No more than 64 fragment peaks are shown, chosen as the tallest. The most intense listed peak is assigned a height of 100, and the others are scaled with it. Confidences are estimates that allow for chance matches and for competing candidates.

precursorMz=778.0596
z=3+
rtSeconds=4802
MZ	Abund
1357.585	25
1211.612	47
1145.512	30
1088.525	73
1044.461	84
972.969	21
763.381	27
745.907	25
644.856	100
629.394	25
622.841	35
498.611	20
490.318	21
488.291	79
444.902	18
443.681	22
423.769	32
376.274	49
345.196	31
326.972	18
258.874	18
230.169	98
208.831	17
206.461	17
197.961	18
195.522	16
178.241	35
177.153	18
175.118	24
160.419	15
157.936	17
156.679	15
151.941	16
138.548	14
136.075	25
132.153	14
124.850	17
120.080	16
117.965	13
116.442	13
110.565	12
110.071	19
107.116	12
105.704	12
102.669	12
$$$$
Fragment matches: y1 +K[TMT6plex] 376.274; y2 +N 490.318; y5++ +SIR 423.769; y6++ +E 488.291; y9++ +TPD 644.856; y14++ 972.969; b7 1044.461; b8 +T 1145.512; b10 +PD 1357.585; y3-NH3 629.394; imm. F 120.080; cleaved tag 230.169
Rank 1: [TMT6plex]-GTFC[Carbamidomethyl]SFDTPDESIRNK[TMT6plex]
Certainty: 90%
Modified residues: a TMT 6/10/11-plex tag on the N-terminus, carbamidomethylation on C4 and a TMT 6/10/11-plex tag on K16; Chemical formula: C95[13C]8H160N24[15N]2O33S; Theoretical neutral mass: 2331.1571 Da; Mass error: -0.1 ppm; Intensity explained: 45%; Cleavages seen: 7 of 15; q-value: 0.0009; Source protein: 4-aminobutyrate aminotransferase, mitochondrial (ABAT, A0ABI7WPM3); Organism: Felis catus; Measured neutral mass: 2331.157 Da; Residues the ladder does not order: G1-T2, F3-D7, P9-D10, S12-R14

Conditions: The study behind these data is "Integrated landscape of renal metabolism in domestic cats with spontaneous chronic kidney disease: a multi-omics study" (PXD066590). Sample organism: Felis catus. Conditions of this sample: material: kidney cortex. Enzymatic digestion was performed using trypsin. Mass spectrometer used: Orbitrap Fusion Lumos.